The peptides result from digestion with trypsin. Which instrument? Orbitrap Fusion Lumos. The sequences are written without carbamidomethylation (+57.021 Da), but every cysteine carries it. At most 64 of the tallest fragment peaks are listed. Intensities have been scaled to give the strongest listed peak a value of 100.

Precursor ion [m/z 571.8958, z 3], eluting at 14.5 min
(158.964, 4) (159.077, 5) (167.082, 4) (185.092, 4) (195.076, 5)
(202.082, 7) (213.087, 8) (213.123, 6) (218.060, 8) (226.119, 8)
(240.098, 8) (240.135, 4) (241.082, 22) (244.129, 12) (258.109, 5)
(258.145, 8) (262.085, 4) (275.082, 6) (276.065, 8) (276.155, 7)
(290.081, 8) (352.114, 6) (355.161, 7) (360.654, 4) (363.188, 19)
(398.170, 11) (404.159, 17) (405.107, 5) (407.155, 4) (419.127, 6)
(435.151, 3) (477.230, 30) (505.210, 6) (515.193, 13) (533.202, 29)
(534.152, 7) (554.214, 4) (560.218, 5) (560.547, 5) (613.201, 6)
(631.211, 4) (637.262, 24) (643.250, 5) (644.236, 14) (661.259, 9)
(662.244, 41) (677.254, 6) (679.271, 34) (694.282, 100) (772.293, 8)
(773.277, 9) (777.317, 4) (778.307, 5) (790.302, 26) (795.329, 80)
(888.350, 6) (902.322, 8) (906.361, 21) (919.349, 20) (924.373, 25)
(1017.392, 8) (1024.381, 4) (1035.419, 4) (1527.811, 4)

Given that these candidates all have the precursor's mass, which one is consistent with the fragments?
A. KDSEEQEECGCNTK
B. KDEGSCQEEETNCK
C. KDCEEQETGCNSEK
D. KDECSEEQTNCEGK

Choose C, KDCEEQETGCNSEK. Matches among the b and y ions: 1 for A, 2 for B, 14 for C and 3 for D.

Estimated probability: 0.99
Identified fragments: 159.077 = internal TG, 202.082 = internal NS, 218.060 = internal GC, 226.119 = b2-H2O, 240.098 = internal EQ-H2O, 244.129 = b2, 258.109 = internal EQ, 258.145 = y2-H2O, 262.085 = internal CE-CO, 275.082 = internal CN, 276.065 = internal DC, 276.155 = y2, 290.081 = internal CE, 363.188 = y3, 398.170 = y7++, 404.159 = b3, 405.107 = internal DCE, 477.230 = y4, 505.210 = a4, 515.193 = b4-H2O, 533.202 = b4, 534.152 = internal DCEE, 637.262 = y5, 644.236 = b5-H2O, 662.244 = b5, 677.254 = y6-NH3, 694.282 = y6, 772.293 = b6-H2O, 773.277 = b6-NH3, 777.317 = y7-H2O, 778.307 = y7-NH3, 790.302 = b6, 795.329 = y7, 902.322 = b7-NH3, 906.361 = y8-H2O, 919.349 = b7, 924.373 = y8